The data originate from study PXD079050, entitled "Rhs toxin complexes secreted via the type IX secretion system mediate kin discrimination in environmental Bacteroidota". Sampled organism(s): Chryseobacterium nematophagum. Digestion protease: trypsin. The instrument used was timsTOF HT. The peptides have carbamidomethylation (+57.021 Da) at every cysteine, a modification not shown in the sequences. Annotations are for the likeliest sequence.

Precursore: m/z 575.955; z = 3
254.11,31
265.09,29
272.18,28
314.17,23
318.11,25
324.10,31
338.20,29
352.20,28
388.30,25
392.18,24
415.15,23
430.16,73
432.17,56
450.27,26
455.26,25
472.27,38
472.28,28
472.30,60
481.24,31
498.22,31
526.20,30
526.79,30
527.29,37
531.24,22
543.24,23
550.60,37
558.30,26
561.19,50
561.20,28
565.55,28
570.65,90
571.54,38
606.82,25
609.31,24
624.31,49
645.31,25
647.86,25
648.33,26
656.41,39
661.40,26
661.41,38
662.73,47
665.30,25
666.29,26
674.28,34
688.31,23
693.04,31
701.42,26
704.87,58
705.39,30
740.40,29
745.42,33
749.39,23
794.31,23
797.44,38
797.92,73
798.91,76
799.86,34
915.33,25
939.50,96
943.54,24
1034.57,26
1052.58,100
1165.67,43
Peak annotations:
| m/z | ion |
|---|---|
| 388.30 | y3 |
| 661.41 | y5 |
| 939.50 | y7 |
| 1052.58 | y8 |
| 526.79 | y8^2 |
| 1165.67 | y9 |
| 647.86 | y10^2 |
| 704.87 | y11^2 |
| 740.40 | y12^2 |
| 797.92 | y13^2 |
| 318.11 | b3 |
| 561.19 | b5 |
| 674.28 | b6 |
| 1034.57 | y8-H2O |
| 392.18 | internal-LDY |
| 430.16 | internal-DANE |
| 527.29 | y8^2 M+1 |
Possible peptides: {"MDANEILDYCLLKK": "near certain"}
Modified residues: only the fixed ones
Explained intensity: 34%
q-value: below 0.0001
Species: Chryseobacterium nematophagum
Order taken from the database: D8-Y9, C10-L11, L12-K14